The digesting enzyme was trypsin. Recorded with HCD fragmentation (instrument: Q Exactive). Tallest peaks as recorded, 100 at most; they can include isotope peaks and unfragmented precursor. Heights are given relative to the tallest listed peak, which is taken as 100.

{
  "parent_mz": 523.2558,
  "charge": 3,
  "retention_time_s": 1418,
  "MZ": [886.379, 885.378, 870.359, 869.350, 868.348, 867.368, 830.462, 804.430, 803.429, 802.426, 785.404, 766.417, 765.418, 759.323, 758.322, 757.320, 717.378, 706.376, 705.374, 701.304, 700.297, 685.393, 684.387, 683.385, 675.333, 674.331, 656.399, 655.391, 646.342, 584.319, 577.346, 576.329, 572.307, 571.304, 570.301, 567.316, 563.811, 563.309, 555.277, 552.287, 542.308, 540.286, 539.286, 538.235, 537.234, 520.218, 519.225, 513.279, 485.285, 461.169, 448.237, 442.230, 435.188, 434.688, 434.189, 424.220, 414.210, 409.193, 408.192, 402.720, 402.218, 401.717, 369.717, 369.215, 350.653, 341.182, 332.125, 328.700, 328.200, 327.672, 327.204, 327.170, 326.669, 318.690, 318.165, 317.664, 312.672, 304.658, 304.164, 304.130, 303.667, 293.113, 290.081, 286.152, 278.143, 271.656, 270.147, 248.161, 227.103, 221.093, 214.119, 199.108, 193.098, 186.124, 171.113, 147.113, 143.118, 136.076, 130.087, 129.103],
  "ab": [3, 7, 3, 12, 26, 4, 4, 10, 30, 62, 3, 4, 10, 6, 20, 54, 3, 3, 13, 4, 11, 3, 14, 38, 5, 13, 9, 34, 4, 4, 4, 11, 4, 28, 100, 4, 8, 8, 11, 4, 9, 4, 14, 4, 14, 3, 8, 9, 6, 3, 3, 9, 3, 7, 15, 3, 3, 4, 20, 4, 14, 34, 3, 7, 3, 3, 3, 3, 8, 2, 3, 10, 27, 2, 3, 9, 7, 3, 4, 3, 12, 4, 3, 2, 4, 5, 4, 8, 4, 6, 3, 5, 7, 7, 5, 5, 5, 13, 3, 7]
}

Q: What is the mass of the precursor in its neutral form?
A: Evaluating 3 × (m/z − 1.00728) gives 1566.746 Da.

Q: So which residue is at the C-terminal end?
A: Lysine, i.e. K.

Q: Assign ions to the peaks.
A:
ion	m/z
y1 +K	147.113
y2 +T	248.161
y3 +C(+57.02)	408.192
y4 +E	537.234
y5 +Y	700.297
y5^2	350.653
y6 +G	757.320
y7 +Q	885.378
b2 +ER	286.152
b4 +GA	414.210
b5 +V	513.279
b6 +G	570.301
b7 +I	683.385
y1-H2O	129.103
y1-NH3	130.087
y4-H2O	519.225
y7-H2O	867.368
y7-NH3	868.348
y7-H2O^2	434.189
b6-H2O	552.287
a5	485.285
a6	542.308
a7	655.391
internal-AV-CO	143.118
internal-AV	171.113
internal-GY-CO	193.098
internal-GY	221.093
internal-EC(+57.02)	290.081
internal-YE	293.113
imm(Y)	136.076
y3 iso1	409.193
y7-H2O^2 iso1	434.688
y7-H2O^2 iso2	435.188
y4 iso1	538.235
b6 iso1	571.304
b6 iso2	572.307
a7 iso1	656.399
b7 iso1	684.387
b7 iso2	685.393
y5 iso1	701.304
y6 iso1	758.322
y6 iso2	759.323
y7-NH3 iso1	869.350
y7-NH3 iso2	870.359
y7 iso1	886.379

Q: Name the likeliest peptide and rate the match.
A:
1. ERGAVGIQGYEC(+57.02)TK [0.99]

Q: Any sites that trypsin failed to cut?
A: Cleavage did not occur after R2; the total is 1.

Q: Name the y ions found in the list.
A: y1, y2, y3, y4, y5, y6 and y7.